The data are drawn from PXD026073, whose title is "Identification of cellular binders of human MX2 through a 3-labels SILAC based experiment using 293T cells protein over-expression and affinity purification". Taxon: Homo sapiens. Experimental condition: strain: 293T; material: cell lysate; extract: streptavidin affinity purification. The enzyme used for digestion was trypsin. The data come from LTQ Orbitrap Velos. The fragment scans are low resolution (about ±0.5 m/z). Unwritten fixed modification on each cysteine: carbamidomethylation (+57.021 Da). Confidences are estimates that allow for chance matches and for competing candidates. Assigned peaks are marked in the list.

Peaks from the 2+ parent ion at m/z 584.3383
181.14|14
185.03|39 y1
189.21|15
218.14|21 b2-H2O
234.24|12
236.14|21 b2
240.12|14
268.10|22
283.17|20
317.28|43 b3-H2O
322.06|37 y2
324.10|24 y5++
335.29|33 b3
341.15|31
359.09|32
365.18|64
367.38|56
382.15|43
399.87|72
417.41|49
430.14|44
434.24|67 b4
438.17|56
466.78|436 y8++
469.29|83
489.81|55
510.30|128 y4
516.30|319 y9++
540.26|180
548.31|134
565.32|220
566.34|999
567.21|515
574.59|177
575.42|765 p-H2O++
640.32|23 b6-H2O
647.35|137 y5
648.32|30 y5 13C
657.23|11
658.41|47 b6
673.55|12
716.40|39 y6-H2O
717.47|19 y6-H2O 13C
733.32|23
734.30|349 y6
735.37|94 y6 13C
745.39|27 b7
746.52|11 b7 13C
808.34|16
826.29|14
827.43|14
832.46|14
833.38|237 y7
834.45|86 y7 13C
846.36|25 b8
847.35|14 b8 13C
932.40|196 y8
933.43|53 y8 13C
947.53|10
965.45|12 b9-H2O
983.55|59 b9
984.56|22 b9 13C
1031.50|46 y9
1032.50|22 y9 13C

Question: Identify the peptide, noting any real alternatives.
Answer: K(+8.01)VVVSHSTHR(+10.01) (high)